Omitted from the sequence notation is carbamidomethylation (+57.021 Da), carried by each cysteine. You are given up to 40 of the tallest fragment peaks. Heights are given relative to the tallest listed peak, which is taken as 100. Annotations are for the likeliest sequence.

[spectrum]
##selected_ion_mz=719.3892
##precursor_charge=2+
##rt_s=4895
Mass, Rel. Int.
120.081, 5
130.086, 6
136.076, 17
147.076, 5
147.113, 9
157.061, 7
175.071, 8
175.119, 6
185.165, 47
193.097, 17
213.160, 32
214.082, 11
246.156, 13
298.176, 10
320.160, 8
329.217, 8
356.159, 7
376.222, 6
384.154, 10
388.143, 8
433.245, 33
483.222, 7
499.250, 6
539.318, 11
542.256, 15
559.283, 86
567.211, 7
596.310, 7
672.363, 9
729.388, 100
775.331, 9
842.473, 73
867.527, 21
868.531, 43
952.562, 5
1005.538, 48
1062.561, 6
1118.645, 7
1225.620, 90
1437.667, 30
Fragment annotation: no assignments
Call: no confident match
Neutral mass: 1436.764 Da

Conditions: The biological source of the sample is Apis mellifera. Sample conditions: material: crude venom. Proteins were cut into peptides with trypsin. Run on Q Exactive HF-X.